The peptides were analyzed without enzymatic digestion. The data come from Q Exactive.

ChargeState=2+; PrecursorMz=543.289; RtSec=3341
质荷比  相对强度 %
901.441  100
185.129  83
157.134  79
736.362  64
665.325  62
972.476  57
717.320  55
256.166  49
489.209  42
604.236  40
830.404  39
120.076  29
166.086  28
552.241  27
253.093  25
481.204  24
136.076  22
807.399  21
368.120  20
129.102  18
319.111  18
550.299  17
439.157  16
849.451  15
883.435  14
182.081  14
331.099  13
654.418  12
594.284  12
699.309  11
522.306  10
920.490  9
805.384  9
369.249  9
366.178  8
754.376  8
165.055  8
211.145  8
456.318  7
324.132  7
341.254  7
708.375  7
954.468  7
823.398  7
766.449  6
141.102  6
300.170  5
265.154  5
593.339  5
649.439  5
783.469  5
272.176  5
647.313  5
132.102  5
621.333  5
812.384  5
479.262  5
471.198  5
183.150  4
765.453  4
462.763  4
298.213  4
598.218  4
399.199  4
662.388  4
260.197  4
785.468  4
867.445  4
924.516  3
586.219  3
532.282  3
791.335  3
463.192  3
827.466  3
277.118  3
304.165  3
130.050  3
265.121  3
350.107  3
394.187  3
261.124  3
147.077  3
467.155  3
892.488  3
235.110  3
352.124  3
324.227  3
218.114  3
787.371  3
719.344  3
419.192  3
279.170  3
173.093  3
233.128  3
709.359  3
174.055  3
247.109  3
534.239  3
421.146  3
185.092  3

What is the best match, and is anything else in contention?
* LAALLDHDAF, probability 99%

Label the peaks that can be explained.
y1 at 166.086, y4 at 489.209, y5 at 604.236, y6 at 717.320, y7 at 830.404, y8 at 901.441, y9 at 972.476, b2 at 185.129, b3 at 256.166, b4 at 369.249, b8 at 849.451, b9 at 920.490, y4-H2O at 471.198, y6-H2O at 699.309, y8-H2O at 883.435, y9-H2O at 954.468, a2 at 157.134, a4 at 341.254, a9 at 892.488, internal DH at 253.093, internal ALL at 298.213, internal HDA at 324.132, internal LDH at 366.178, internal DHD at 368.120, internal DHDA at 439.157, internal LLDH at 479.262, internal LDHD at 481.204

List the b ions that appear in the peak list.
b2, b3, b4, b8 and b9.

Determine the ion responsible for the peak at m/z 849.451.
The peak at m/z 849.451 belongs to b8, i.e. the first 8 residues (LAALLDHD), charge 1+.

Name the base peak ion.
m/z 901.441: y8, the last 8 residues (ALLDHDAF), charge 1+.